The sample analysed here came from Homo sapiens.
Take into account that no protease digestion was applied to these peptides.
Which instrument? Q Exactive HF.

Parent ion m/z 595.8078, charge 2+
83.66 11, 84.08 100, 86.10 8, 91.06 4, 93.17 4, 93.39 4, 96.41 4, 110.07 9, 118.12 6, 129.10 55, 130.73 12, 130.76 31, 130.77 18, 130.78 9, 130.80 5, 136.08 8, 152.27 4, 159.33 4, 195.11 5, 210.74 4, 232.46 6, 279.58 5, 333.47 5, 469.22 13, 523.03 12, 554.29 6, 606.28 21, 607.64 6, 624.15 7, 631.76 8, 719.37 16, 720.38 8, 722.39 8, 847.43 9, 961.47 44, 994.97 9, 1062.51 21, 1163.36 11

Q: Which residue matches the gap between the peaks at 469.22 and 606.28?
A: gap=137.06; residue=histidine (H); residue mass=137.06

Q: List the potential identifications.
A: KTNQLHRMY (very strong)

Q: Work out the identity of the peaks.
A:
84.08	immonium K-NH3
961.47	y7
1062.51	y8
606.28	y4
719.37	y5
469.22	y3
110.07	immonium H
847.43	y6
722.39	b6
136.08	immonium Y
86.10	immonium L/I

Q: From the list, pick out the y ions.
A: y3, y4, y5, y6, y7 and y8.